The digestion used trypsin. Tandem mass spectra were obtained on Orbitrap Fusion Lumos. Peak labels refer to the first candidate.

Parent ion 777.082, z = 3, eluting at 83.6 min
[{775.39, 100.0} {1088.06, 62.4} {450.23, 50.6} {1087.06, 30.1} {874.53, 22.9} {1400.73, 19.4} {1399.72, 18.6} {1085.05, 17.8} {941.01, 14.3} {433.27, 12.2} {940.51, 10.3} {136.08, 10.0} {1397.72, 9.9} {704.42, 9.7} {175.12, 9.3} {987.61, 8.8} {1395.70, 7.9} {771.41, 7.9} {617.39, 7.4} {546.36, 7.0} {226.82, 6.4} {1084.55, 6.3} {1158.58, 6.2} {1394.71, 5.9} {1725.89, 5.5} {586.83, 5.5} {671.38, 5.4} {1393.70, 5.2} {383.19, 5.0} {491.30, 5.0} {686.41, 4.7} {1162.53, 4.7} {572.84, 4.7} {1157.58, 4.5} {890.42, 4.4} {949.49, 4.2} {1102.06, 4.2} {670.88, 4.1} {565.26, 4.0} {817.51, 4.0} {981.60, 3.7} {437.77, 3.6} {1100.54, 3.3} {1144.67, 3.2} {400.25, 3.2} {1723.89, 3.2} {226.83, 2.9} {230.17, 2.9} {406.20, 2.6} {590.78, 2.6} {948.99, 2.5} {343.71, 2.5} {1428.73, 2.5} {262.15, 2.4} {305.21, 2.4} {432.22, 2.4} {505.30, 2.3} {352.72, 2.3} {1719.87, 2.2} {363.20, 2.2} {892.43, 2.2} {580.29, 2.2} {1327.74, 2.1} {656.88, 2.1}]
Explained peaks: -
Best match: no confident match